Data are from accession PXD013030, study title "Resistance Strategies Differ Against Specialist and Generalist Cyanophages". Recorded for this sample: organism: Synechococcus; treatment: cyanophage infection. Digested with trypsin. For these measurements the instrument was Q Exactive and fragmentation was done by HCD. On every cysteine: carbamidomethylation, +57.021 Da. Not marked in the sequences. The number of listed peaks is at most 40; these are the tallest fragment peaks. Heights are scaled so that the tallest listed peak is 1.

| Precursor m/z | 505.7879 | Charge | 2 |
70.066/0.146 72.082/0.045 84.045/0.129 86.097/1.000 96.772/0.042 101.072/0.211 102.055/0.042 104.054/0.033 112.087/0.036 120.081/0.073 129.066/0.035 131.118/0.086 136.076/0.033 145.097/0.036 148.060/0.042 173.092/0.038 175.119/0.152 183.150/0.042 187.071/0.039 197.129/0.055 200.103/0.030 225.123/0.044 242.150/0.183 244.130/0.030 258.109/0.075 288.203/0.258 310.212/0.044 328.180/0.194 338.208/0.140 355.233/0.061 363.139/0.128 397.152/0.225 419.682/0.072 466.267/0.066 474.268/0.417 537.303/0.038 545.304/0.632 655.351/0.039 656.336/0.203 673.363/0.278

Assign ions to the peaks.
175.119 [y1]; 288.203 [y2]; 474.268 [y4]; 545.304 [y5]; 673.363 [y6]; 225.123 [b2]; 338.208 [b3]; 466.267 [b4]; 537.303 [b5]; 655.351 [y6-H2O]; 656.336 [y6-NH3]; 328.180 [y6-H2O++]; 84.045 [a1]; 197.129 [a2]; 310.212 [a3]; 129.066 [int. AG]; 187.071 [int. GE]; 200.103 [int. QA]; 242.150 [int. LQ]; 258.109 [int. AGE]; 355.233 [int. LLQ]; 86.097 [L/I immonium]; 101.072 [Q immonium]; 102.055 [E immonium]; 112.087 [R-NH3 immonium]

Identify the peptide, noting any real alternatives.
(pyro)-QLLQAGELR [99%]

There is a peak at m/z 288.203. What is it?
mz=288.203; ion=y2; description=the last 2 residues (LR), charge 1+

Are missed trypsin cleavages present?
None present.